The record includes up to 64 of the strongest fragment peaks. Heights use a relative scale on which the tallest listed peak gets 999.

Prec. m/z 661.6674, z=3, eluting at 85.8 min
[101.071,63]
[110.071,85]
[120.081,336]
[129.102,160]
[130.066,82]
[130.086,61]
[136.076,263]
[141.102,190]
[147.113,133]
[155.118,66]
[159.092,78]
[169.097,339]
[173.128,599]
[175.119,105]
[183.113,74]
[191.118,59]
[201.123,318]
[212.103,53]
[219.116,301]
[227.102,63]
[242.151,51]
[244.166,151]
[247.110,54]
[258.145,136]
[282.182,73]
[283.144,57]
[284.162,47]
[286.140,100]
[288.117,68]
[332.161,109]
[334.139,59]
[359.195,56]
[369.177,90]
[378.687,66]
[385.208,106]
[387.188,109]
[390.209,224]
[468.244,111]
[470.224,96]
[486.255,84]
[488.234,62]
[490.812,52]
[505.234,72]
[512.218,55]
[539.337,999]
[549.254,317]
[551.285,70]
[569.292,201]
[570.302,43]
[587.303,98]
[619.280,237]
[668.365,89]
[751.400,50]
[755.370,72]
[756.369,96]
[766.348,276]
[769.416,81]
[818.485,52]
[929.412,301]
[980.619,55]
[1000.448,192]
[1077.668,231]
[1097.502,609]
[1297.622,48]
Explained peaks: imm. Q = 101.071 | imm. F = 120.081 | imm. Y = 136.076 | internal PA-28 = 141.102 | internal PA = 169.097 | a2 = 173.128 | y1 = 175.119 | b2-18 = 183.113 | b2 = 201.123 | b3-18 = 284.162 | internal N(deam)AV = 286.140 | internal TN(deam)A = 288.117 | internal PAY = 332.161 | internal N(deam)AVV = 385.208 | internal VTN(deam)A = 387.188 | y3 = 390.209 | b5-18 = 470.224 | b5 = 488.234 | y4 = 505.234 | y9(2+) = 549.254 | b6-18 = 569.292 | b6 = 587.303 | y5 = 619.280 | b7-18 = 668.365 | y6 = 766.348 | b8-18 = 769.416 | y7 = 929.412 | y8 = 1000.448 | y9 = 1097.502 | y11 = 1297.622
Ranking:
1. TVTN(deam)AVVTVPAYFNDSQR (95%)
Mods: deamidation on N4 | Formula: C87H135N23O30 | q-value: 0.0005 | Precursor neutral mass: 1981.980 Da | Order taken from the database: T1-V2, T3-A5, T8-V9, S16-Q17

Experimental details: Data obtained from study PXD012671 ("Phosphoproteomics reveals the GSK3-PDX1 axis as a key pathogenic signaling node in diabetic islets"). The study covers Homo sapiens and Mus musculus. Sample conditions: material: pancreatic islets. Digestion was done with trypsin. Run on Q Exactive, fragmented with HCD.